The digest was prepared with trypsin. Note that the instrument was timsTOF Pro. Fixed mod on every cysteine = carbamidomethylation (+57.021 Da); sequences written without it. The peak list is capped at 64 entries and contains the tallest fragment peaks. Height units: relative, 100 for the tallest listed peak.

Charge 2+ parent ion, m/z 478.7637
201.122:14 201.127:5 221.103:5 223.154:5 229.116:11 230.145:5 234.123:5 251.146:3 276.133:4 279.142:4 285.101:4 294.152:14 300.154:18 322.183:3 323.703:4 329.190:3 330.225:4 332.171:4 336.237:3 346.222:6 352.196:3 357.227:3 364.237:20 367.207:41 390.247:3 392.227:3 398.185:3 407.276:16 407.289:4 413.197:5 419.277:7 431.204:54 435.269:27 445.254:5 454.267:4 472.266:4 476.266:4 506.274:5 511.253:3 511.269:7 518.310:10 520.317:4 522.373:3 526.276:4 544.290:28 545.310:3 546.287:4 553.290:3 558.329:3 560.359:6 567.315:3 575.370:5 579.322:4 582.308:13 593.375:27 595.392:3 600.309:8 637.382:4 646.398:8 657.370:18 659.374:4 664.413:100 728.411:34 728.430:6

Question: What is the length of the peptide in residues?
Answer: Residues: 8.

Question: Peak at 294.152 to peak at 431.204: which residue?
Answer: Delta = 137.052; match: histidine (H) (residue mass 137.059).

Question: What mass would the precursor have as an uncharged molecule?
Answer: Applying (m/z − 1.00728) × 2 yields 955.513 Da.

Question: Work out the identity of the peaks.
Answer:
664.41,y6-CH4SO
431.20,y3
367.21,y3-CH4SO
728.41,y6
544.29,y4
435.27,internal-ALLH
593.38,y5-CH4SO
657.37,y5
300.15,b3
201.12,a2
294.15,y2
229.12,b2
511.27,internal-LLHM[Oxidation]
413.20,y3-H2O
526.28,y4-H2O
329.19,y5^2
398.19,internal-LHM[Oxidation]

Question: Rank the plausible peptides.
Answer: DIALLHM[Oxidation]K 98%

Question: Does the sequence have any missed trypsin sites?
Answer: Zero.

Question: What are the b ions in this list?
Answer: b2 and b3.

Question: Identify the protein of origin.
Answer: Prothrombin (LOC113051457, A0A6P6KH95, Carassius auratus), residues 459 to 466; it is shared, with other genes numbering 20.

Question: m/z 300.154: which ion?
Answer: m/z 300.154 is b3: the first 3 residues (DIA), charge 1+.